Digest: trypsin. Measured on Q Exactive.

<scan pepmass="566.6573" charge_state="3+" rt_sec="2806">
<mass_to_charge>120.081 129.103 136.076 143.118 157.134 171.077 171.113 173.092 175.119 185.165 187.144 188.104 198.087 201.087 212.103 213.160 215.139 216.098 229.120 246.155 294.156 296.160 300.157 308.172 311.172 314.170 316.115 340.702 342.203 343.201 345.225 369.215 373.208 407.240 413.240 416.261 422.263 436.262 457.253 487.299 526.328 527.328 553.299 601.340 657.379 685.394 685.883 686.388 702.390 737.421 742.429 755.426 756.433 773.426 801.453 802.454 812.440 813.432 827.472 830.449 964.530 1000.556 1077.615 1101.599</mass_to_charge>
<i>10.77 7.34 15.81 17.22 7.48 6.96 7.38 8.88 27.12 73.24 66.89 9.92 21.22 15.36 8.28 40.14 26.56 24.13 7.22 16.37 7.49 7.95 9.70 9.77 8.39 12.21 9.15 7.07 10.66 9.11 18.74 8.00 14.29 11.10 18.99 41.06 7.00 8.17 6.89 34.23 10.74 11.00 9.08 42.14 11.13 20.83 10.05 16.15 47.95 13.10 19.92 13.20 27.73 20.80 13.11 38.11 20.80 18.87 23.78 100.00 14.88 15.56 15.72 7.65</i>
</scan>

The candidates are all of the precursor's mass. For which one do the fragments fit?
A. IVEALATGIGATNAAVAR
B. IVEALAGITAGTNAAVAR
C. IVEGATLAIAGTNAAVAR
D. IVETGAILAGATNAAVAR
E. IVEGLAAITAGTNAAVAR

The peptide is IVEALATGIGATNAAVAR (A). Matched b and y ion counts: 16 for A, 13 for B, 11 for C, 11 for D and 10 for E.

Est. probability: 99%
Peak identities:
ion	m/z
y1	175.12
y2	246.16
y3	345.23
y4	416.26
y5	487.30
y6	601.34
y7	702.39
y8	773.43
y9	830.45
y11	1000.56
y12	1101.60
b2	213.16
b3	342.20
b4	413.24
b5	526.33
b8	755.43
y9-H2O	812.44
b8-H2O	737.42
a2	185.17
int GI-CO	143.12
int GI	171.11
int AT	173.09
int TN-CO	188.10
int TN-H2O	198.09
int EA	201.09
int TN	216.10
int VE	229.12
int EAL-H2O	296.16
int VEA	300.16
int EAL	314.17
Likely co-fragmented peptide: TLLGHVLHAAGTLAAPR, charge 3, m/z 566.66; its peaks: b2 215.14, y5 527.33, y7 685.39, y8 756.43, y9 827.47, y10 964.53, y11 1077.62